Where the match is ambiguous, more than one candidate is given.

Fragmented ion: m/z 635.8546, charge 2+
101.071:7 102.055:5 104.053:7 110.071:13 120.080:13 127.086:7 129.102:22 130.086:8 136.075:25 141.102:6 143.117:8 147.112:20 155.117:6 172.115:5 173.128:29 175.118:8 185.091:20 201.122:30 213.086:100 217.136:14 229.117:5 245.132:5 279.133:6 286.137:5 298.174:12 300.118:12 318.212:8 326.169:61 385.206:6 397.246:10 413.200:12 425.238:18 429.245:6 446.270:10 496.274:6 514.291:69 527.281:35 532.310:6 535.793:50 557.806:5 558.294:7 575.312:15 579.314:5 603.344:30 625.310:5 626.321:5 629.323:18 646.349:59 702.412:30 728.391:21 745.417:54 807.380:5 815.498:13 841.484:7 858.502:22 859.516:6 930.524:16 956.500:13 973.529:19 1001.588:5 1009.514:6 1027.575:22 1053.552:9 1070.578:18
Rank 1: LSPDIVAEQK[Carbamyl]K
Reliability: strong
Molecular formula: C55H95N15O19
Calculated mass: 1269.6929 Da
Precursor mass error: +1.4 ppm
Explained intensity: 66%
Bonds covered: 10 of 10
Observed mass: 1269.695 Da
Order taken from the database: none
Assigned peaks: PD internal 213.086, PDI internal 326.169, y5 646.349, y6 745.417, y9 2+ 535.793, y9-NH3 2+ 527.281, b2 201.122, a2 173.128, y7 858.502, y1-H2O 129.102, y6-NH3 728.391, SP internal 185.091, y1 147.112, y8 973.529, PDIV internal 425.238, y5-NH3 629.323, y9 1070.578, y4 575.312, y8-NH3 956.500, b3 298.174, b4 413.200, SPD internal 300.118, y3 446.270, y9-NH3 1053.552, y2 318.212, y1-NH3 130.086, immonium Q 101.071, PDIVA internal 496.274, a4 385.206, y3-NH3 429.245, y10 2+ 579.314, DI internal 229.117, immonium E 102.055

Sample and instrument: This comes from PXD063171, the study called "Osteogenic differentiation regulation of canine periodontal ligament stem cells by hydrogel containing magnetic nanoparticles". The material is from Canis lupus lupus. Cleavage enzyme: trypsin. Instrument used: Q Exactive.